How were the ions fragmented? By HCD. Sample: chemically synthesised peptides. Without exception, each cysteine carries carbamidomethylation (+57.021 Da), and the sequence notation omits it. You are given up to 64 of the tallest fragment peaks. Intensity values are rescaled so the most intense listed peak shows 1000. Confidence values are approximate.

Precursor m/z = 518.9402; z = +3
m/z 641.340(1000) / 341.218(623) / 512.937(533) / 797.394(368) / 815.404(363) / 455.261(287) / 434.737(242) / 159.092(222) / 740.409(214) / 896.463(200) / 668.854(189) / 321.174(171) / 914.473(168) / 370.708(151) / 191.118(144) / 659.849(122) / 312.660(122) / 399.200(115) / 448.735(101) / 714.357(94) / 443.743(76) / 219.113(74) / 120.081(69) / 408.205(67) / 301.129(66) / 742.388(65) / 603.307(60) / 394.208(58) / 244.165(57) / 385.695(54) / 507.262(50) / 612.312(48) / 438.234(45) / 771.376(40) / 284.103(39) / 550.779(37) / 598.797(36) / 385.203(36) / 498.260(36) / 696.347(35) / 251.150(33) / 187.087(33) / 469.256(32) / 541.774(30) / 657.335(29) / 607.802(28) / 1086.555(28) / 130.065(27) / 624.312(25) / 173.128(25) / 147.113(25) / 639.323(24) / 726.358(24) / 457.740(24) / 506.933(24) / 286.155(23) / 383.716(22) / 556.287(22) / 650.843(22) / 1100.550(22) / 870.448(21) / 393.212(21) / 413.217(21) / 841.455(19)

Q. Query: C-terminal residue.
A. Lysine, K.

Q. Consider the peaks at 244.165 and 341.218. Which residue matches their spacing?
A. The difference is 97.053, which corresponds to proline (P), residue mass 97.053.

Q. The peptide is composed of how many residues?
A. The peptide has 14 residues.

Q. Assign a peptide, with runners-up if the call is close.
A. AFIHSTGTVWNPPK [99%]

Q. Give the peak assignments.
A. imm(F) = 120.081; y1 = 147.113; imm(W) = 159.092; a2 = 191.118; b2 = 219.113; y2 = 244.165; internal IH = 251.150; internal VW = 286.155; internal WN = 301.129; y5-NH3++ = 312.660; y5++ = 321.174; y3 = 341.218; y6++ = 370.708; b8-H2O++ = 399.200; b8++ = 408.205; y4-NH3 = 438.234; b9-H2O++ = 448.735; y4 = 455.261; b9++ = 457.740; b4 = 469.256; p-H2O+++ = 512.937; b10-H2O++ = 541.774; b10++ = 550.779; b5 = 556.287; b11-H2O++ = 598.797; y11-H2O++ = 603.307; b11++ = 607.802; y11++ = 612.312; y5-NH3 = 624.312; b6-H2O = 639.323; y5 = 641.340; b6 = 657.335; y12-H2O++ = 659.849; y12++ = 668.854; b7-H2O = 696.347; b7 = 714.357; y6 = 740.409; y13++ = 742.388; b8-H2O = 797.394; b8 = 815.404; y7 = 841.455; b9-H2O = 896.463; b9 = 914.473; y10 = 1086.555; b10 = 1100.550

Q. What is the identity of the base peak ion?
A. The identity of the m/z 641.340 peak is y5: the last 5 residues (WNPPK), charge 1+.

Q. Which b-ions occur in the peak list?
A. b2, b4, b5, b6, b7, b8, b9, b10 and b11.

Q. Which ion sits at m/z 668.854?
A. m/z 668.854 corresponds to y12++, i.e. the last 12 residues (IHSTGTVWNPPK), charge 2+.